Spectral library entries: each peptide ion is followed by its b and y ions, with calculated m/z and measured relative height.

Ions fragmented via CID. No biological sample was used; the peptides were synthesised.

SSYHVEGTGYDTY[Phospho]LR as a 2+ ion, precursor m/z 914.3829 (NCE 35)
[
[288.2030, 1] y(2)
[338.1347, 1] b(3)
[431.1905, 4] b(8)^2
[459.7012, 1] b(9)^2
[475.1936, 44] b(4)
[484.1997, 7] y(7)^2
[531.2327, 10] y(3)
[534.7235, 2] y(8)^2
[541.2329, 8] b(10)^2
[563.2343, 1] y(9)^2
[574.2620, 63] b(5)
[598.7463, 2] b(11)^2
[632.2803, 63] y(4)
[649.2702, 3] b(12)^2
[677.2897, 1] y(11)^2
[703.3046, 65] b(6)
[745.8192, 74] y(12)^2
[747.3073, 27] y(5)
[760.3260, 15] b(7)
[770.7850, 3] b(13)^2
[827.3509, 38] y(13)^2
[861.3737, 38] b(8)
[870.8669, 28] y(14)^2
[967.3921, 65] y(7)
[1068.4398, 32] y(8)
[1081.4585, 13] b(10)
[1125.4612, 100] y(9)
[1196.4855, 36] b(11)
[1254.5038, 50] y(10)
[1297.5331, 6] b(12)
[1353.5723, 64] y(11)
[1490.6311, 5] y(12)
[1540.5627, 5] b(13)
[1653.6945, 9] y(13)
]

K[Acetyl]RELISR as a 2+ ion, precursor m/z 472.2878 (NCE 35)
[
[175.1190, 41] y(1)
[244.6632, 25] y(4)^2
[262.1510, 25] y(2)
[285.1739, 7] b(4)^2
[327.2139, 19] b(2)
[341.7159, 23] b(5)^2
[375.2350, 27] y(3)
[385.2320, 3] b(6)^2
[387.2350, 12] y(6)^2
[456.2565, 36] b(3)
[488.3191, 51] y(4)
[569.3406, 39] b(4)
[617.3617, 70] y(5)
[682.4246, 100] b(5)
[769.4567, 65] b(6)
[773.4628, 5] y(6)
]

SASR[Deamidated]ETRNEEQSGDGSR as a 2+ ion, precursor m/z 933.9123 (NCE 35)
[
[319.1725, 64] y(3)
[434.1994, 2] y(4)
[491.2209, 6] y(5)
[578.2529, 7] y(6)
[668.2978, 31] y(12)^2
[688.8055, 6] b(12)^2
[706.3115, 21] y(7)
[732.8191, 30] y(13)^2
[789.3849, 3] b(7)
[803.3404, 2] b(15)^2
[811.3617, 1] y(14)^2
[835.3541, 19] y(8)
[846.8564, 1] b(16)^2
[890.3962, 3] y(16)^2
[903.4279, 100] b(8)
[964.3967, 4] y(9)
[1032.4705, 12] b(9)
[1078.4396, 12] y(10)
[1161.5131, 14] b(10)
[1289.5717, 2] b(11)
[1335.5884, 5] y(12)
[1376.6036, 2] b(12)
[1433.6251, 2] b(13)
[1548.6521, 61] b(14)
[1692.7056, 1] b(16)
]

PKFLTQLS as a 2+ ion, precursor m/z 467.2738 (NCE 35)
[
[219.1339, 18] y(2)
[226.1550, 15] b(2)
[347.1925, 7] y(3)
[358.2105, 9] b(6)^2
[373.2234, 7] b(3)
[414.7525, 100] b(7)^2
[418.7475, 3] y(7)^2
[448.2402, 51] y(4)
[486.3075, 34] b(4)
[561.3243, 3] y(5)
[587.3552, 16] b(5)
[708.3926, 15] y(6)
[715.4138, 38] b(6)
[828.4978, 16] b(7)
[836.4876, 5] y(7)
]

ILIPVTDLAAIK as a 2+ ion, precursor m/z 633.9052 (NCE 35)
[
[227.1754, 19] b(2)
[340.2595, 16] b(3)
[464.2791, 14] y(9)^2
[520.8212, 22] y(10)^2
[731.4298, 1] y(7)
[927.5510, 100] y(9)
[1040.6350, 10] y(10)
[1120.6976, 1] b(11)
]

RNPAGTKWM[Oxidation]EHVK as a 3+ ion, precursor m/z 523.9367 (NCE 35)
[
[246.1812, 10] y(2)
[271.1513, 1] b(2)
[299.1588, 2] b(6)^2
[363.2063, 13] b(7)^2
[368.2041, 2] b(3)
[383.2401, 11] y(3)
[423.2024, 14] y(6)^2
[439.2412, 5] b(4)
[456.2459, 32] b(8)^2
[487.2498, 6] y(7)^2
[512.2827, 100] y(4)
[529.7637, 2] b(9)^2
[537.7737, 2] y(8)^2
[594.2849, 9] b(10)^2
[597.3104, 2] b(6)
[650.3293, 3] y(11)^2
[659.3181, 29] y(5)
[662.8144, 24] b(11)^2
[707.3508, 9] y(12)^2
[712.3486, 46] b(12)^2
[725.4053, 13] b(7)
[845.3975, 24] y(6)
[911.4846, 1] b(8)
]

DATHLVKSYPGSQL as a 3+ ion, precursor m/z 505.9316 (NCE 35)
[
[187.0713, 1] b(2)
[260.1605, 1] y(2)
[383.2163, 1] b(7)^2
[425.1779, 3] b(4)
[426.7323, 2] b(8)^2
[440.2322, 5] y(8)^2
[585.3011, 6] b(11)^2
[628.8171, 10] b(12)^2
[637.3304, 7] b(6)
[665.3617, 2] y(12)^2
[692.8464, 100] b(13)^2
]